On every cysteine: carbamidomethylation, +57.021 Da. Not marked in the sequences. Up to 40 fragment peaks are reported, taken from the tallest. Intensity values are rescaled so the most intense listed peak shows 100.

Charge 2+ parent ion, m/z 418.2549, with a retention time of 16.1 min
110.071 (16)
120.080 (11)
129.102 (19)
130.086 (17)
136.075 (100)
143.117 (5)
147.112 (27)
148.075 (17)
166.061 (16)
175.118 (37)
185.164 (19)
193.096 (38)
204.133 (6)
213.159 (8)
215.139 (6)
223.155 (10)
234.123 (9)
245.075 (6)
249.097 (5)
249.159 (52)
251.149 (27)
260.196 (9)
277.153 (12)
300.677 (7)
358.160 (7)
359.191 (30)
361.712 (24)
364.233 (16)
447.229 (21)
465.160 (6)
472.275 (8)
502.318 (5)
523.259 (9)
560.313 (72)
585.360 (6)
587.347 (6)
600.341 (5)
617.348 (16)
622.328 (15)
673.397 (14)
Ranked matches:
- IHIIPDK (near certain)
Theoretical neutral mass: 834.4963 Da; Matched intensity: 27%; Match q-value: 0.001; Observed mass: 834.495 Da; Residues the ladder does not order: P5-D6
Fragment annotation: 359.191 is y(3) | 251.149 is b(2) | 147.112 is y(1) | 361.712 is y(6)(2+) | 129.102 is y(1)-H2O | 130.086 is y(1)-NH3 | 110.071 is imm H | 364.233 is b(3) | 223.155 is a(2) | 472.275 is y(4) | 585.360 is y(5)

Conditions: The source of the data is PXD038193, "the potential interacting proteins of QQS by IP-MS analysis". Species sampled: Arabidopsis thaliana. The proteins had been digested by trypsin. Acquisition details: instrument LTQ, fragmentation HCD.